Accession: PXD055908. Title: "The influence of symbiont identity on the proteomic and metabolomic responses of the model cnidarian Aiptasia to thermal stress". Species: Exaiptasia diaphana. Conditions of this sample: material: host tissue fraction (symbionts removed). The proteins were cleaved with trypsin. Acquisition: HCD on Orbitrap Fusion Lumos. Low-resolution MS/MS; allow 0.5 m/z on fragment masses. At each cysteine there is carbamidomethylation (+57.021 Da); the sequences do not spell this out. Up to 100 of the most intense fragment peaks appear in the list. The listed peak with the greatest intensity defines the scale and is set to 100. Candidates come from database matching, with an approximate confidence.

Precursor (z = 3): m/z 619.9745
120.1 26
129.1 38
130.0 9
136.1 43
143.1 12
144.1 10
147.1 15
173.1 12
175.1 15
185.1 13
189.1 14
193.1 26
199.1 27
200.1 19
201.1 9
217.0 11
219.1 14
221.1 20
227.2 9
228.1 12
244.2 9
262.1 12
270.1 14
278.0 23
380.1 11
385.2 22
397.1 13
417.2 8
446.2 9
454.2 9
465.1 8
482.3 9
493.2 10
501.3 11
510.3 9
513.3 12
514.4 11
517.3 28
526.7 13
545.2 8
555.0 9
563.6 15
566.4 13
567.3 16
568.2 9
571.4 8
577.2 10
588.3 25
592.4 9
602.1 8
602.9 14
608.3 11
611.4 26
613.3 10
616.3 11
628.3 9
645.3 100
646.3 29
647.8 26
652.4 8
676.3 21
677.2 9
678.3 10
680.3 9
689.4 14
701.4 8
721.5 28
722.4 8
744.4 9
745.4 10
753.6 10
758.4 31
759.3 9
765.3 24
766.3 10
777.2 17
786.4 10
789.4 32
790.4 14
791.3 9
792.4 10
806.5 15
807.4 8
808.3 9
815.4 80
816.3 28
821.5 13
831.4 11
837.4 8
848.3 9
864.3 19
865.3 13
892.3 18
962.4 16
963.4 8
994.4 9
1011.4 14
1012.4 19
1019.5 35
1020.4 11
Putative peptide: DTAEM(ox)YDNILYKPLR - confident, 99%
PTMs: oxidation on M5
Formula: C82H128N20O27S
Error: +2.1 ppm
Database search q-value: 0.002
Protein's organism: Exaiptasia diaphana
Residues the ladder does not order: D1-T2, A3-E4, D7-I9, P13-L14
Marked peaks: {"y1 +R": 175.1, "y3 +PL": 385.2, "y4 +K": 513.3, "y5 +Y": 676.3, "y6 +L": 789.4, "y9++ +DNI": 566.4, "y10++ +Y": 647.8, "y11++ +M(ox)": 721.5, "y13++ +AE": 821.5, "b2 +DT": 217.0, "b4 +AE": 417.2, "a2": 189.1, "b3-H2O or y2-H2O": 270.1, "Y immonium": 136.1, "y5 13C": 677.2, "y6 13C": 790.4}